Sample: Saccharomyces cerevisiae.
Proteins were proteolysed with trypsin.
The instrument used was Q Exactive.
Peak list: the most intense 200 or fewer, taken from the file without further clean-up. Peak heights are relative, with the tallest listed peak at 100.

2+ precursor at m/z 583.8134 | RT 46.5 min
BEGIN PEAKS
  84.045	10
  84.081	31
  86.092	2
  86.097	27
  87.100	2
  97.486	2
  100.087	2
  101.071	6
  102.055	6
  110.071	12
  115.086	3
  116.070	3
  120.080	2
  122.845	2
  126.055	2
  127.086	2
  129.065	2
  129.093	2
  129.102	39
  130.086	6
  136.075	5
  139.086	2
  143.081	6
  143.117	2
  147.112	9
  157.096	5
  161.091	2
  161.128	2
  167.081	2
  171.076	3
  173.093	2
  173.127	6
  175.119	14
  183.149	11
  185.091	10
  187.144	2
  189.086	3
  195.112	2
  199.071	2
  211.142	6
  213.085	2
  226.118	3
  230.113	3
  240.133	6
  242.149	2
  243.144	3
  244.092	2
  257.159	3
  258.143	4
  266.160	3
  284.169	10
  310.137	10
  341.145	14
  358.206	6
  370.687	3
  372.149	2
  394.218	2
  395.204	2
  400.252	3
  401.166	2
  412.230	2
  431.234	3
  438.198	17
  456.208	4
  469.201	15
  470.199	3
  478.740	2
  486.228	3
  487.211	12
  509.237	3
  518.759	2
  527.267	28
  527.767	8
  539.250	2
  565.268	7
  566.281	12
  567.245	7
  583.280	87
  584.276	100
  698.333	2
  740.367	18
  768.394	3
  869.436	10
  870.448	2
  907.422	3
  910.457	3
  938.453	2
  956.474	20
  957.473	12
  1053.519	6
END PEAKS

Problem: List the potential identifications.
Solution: LPSTDQLQHK, probability 99%

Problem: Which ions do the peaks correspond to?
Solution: 147.112 y1, 284.169 y2, 412.230 y3, 768.394 y6, 869.436 y7, 956.474 y8, 478.740 y8(2+), 1053.519 y9, 527.267 y9(2+), 211.142 b2, 129.102 y1-H2O, 130.086 y1-NH3, 266.160 y2-H2O, 394.218 y3-H2O, 395.204 y3-NH3, 938.453 y8-H2O, 518.759 y9-NH3(2+), 183.149 a2, 401.166 internal PSTD, 84.045 immonium Q-NH3, 84.081 immonium K-NH3, 86.097 immonium L/I, 101.071 immonium Q, 110.071 immonium H, 87.100 immonium L/I M+1, 527.767 y9(2+) M+1, 957.473 y8 M+1

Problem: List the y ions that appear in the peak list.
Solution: y1, y2, y3, y6, y7, y8 and y9.

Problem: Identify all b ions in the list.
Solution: b2.

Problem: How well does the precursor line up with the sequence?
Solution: Computed m/z 583.8118, giving +2.7 ppm error.